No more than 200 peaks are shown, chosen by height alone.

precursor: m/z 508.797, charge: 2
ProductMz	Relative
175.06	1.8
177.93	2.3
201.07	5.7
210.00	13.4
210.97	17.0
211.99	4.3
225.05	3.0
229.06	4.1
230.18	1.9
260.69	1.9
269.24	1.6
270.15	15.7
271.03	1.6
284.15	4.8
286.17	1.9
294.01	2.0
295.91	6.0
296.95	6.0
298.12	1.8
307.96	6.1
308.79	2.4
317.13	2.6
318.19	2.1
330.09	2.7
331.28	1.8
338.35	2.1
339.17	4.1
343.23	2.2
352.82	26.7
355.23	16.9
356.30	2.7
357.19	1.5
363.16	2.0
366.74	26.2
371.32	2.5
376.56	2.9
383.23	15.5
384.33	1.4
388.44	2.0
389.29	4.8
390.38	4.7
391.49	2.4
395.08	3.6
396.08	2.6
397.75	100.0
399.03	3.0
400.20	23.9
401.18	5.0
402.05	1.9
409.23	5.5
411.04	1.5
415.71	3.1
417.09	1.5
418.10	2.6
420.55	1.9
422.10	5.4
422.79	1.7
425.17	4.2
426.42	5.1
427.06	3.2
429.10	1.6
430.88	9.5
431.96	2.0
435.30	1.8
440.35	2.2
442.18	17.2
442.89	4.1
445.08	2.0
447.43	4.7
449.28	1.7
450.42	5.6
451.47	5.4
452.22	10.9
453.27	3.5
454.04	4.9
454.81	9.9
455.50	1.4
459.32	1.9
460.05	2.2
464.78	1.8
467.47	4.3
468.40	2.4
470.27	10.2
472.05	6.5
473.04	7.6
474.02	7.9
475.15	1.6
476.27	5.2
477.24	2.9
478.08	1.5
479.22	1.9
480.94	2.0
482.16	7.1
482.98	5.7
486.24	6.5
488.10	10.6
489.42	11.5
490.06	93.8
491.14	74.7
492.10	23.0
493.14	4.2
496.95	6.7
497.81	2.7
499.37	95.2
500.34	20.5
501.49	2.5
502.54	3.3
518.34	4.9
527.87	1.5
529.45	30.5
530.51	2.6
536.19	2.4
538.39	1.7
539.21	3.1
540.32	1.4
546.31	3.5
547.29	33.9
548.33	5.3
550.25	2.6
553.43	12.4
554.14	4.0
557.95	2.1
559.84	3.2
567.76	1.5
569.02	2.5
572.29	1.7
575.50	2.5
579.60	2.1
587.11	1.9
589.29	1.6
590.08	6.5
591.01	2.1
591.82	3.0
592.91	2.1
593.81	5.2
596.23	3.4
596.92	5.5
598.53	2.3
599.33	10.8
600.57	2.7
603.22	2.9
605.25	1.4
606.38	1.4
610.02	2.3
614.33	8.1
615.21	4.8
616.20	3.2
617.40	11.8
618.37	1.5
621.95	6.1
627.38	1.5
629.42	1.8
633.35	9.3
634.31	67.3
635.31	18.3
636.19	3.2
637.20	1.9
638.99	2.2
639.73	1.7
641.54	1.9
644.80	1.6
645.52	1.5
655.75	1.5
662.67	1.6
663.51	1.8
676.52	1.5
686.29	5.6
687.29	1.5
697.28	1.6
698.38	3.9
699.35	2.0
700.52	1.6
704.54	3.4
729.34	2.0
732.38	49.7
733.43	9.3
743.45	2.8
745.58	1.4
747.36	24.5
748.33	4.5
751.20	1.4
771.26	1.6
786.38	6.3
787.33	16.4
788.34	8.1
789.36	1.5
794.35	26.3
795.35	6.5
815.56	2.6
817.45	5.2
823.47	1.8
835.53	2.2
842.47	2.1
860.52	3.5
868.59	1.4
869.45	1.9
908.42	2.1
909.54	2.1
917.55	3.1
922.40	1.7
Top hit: VGLLSFPQR [very strong]
Modifications: none
Chemical formula: C47H77N13O12
Monoisotopic mass: 1015.5815 Da
Backbone bonds with an ion: 6 of 8
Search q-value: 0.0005
Observed mass: 1015.579 Da
Residues whose order the peaks leave open: P7-R9
Peak assignments:
| m/z | ion |
|---|---|
| 270.15 | b3+ |
| 355.23 | a4+ |
| 383.23 | b4+ |
| 384.33 | b4+ isotope |
| 400.20 | y3+ |
| 401.18 | y3+ isotope |
| 430.88 | y7++ |
| 452.22 | b5-H2O+ |
| 453.27 | b5-H2O+ isotope |
| 470.27 | b5+ |
| 499.37 | prec-H2O++ |
| 547.29 | y4+ |
| 548.33 | y4+ isotope |
| 599.33 | b6-H2O+ |
| 617.40 | b6+ |
| 618.37 | b6+ isotope |
| 634.31 | y5+ |
| 635.31 | y5+ isotope |
| 747.36 | y6+ |
| 748.33 | y6+ isotope |
| 860.52 | y7+ |
| 917.55 | y8+ |

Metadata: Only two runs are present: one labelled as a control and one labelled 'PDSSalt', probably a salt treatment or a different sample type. Cleaved with trypsin. For these spectra the fragmentation method was CID. Fragment masses are of low resolution, good to about 0.5 m/z.